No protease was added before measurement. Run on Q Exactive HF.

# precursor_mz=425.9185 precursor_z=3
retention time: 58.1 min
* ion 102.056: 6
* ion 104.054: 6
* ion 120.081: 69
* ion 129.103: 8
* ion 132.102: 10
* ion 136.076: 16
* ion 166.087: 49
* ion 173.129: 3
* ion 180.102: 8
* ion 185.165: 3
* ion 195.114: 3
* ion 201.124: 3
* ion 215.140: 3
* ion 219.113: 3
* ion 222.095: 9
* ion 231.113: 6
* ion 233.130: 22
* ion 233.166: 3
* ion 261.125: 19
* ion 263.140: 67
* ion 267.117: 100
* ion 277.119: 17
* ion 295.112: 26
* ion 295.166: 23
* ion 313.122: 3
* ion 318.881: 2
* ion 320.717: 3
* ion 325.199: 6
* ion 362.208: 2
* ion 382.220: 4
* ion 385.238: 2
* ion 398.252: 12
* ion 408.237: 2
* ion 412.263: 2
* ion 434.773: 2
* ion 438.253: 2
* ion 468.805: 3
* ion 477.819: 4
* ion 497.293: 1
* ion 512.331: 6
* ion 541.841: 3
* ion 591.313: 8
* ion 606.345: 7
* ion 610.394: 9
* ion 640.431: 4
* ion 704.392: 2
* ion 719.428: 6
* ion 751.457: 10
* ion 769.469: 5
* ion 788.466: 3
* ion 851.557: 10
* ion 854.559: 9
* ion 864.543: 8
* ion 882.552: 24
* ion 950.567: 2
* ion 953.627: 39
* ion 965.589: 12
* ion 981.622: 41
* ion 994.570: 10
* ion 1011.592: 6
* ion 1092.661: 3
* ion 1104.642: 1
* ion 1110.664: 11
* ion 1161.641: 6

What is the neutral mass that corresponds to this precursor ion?
1274.734 Da, which is the difference m/z − 1.00728 multiplied by 3.

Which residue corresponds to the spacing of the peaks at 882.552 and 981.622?
The two peaks differ by 99.070; this matches valine (V), residue mass 99.068.

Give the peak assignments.
* 120.081 = imm(F)
* 166.087 = y1
* 981.622 = b8
* 953.627 = a8
* 882.552 = b7
* 277.119 = y2-H2O
* 1110.664 = b9
* 751.457 = b6-H2O
* 854.559 = a7
* 864.543 = b7-H2O
* 512.331 = b4
* 102.056 = imm(E)
* 769.469 = b6
* 640.431 = b5
* 320.717 = b5++
* 1092.661 = b9-H2O
* 385.238 = b6++

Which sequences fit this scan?
RQKVKELVEF
Probability correct: 99%

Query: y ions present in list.
y1.

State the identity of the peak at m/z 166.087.
Assignment for m/z 166.087: y1, i.e. the last residue (F), charge 1+.

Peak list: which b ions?
b4, b5, b6, b7, b8 and b9.